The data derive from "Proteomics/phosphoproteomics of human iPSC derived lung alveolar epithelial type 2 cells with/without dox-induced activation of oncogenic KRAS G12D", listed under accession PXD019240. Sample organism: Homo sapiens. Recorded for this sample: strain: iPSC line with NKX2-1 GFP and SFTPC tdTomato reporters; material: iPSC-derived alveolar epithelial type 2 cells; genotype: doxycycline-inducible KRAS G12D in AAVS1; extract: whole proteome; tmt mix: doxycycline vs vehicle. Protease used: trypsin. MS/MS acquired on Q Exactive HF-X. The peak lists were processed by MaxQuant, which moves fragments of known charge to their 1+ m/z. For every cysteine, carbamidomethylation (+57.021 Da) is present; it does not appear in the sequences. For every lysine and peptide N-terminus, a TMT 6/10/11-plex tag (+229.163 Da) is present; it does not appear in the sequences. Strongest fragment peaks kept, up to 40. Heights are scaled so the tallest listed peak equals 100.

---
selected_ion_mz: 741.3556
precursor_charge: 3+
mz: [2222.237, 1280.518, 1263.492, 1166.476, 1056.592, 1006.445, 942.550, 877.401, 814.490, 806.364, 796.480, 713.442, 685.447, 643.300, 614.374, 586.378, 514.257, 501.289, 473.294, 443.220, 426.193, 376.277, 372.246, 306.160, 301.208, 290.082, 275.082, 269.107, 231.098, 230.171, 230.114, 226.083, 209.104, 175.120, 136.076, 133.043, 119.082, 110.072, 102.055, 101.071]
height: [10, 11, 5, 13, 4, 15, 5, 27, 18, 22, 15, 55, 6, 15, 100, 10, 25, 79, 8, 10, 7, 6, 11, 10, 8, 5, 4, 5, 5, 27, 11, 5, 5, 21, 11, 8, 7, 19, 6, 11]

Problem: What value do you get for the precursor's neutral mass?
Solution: A neutral mass of 2221.045 Da follows from (m/z − 1.00728) × 3.

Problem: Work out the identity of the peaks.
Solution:
ion	m/z
y1	175.120
y2	306.160
y3	443.220
y4	514.257
y5	643.300
y6	806.364
y7	877.401
y8	1006.445
y9	1166.476
y10	1280.518
b1	301.208
b2	372.246
b3	501.289
b4	614.374
b5	713.442
b6	814.490
b7	942.550
b8	1056.592
y3-NH3	426.193
y10-NH3	1263.492
b6-H2O	796.480
a3	473.294
a4	586.378
a5	685.447
int(AH)	209.104
int(TQ)	230.114
int(HM)	269.107
int(NC)	275.082
int(CE)	290.082
immonium Q	101.071
immonium E	102.055
immonium H	110.072
immonium C(cam)	133.043
immonium Y	136.076
cleaved tag	230.171

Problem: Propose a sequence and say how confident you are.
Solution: AAELVTQNCEAYEAHMR [0.99]

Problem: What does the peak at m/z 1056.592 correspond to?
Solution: m/z 1056.592 represents b8, namely the first 8 residues (AAELVTQN), charge 1+.

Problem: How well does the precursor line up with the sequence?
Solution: Computed m/z 741.3559, giving -0.4 ppm error.